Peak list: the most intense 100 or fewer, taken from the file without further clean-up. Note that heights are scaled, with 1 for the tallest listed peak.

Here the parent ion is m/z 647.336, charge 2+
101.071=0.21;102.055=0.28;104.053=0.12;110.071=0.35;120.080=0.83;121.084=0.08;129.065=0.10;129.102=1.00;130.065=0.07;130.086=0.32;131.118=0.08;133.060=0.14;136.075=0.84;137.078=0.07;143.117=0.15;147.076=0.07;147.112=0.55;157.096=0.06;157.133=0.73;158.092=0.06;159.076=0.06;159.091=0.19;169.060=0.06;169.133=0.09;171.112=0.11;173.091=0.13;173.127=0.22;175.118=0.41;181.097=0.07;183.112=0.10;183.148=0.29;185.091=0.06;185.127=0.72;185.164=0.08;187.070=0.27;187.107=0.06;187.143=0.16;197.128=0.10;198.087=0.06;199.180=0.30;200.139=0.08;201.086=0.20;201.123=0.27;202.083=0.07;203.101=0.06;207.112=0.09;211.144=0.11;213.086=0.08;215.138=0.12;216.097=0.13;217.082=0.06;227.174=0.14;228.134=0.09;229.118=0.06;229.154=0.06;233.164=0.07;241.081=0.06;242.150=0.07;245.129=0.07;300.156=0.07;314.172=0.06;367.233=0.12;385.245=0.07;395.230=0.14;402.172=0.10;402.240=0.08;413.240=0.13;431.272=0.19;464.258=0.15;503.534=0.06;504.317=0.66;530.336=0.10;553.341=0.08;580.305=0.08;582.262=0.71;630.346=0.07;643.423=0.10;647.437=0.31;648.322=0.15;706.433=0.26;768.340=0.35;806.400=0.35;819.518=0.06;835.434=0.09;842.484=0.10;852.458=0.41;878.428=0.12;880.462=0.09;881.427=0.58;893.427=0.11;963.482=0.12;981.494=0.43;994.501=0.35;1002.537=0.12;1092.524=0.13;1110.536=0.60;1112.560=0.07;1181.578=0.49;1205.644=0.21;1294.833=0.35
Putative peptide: EGLLLWC(triox)QRK
Confidence: 90%
Next best: -
PTMs: trioxidation on C7
Theoretical neutral mass: 1292.6547 Da
Backbone bonds with an ion: 7 of 9
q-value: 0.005
Precursor neutral mass: 1292.657 Da
What each peak is: 147.112 y1 | 431.272 y3 | 582.262 y4 | 768.340 y5 | 881.427 y6 | 994.501 y7 | 187.070 b2 | 300.156 b3 | 413.240 b4 | 129.102 y1-H2O | 130.086 y1-NH3 | 169.060 b2-H2O | 395.230 b4-H2O | 102.055 a1 | 159.076 a2 | 385.245 a4 | 101.071 immonium Q | 159.091 immonium W

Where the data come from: Organism: Homo sapiens. enzyme=trypsin. Spectrometer: Q Exactive. Charge deconvolution was applied to those fragments whose charge was readable.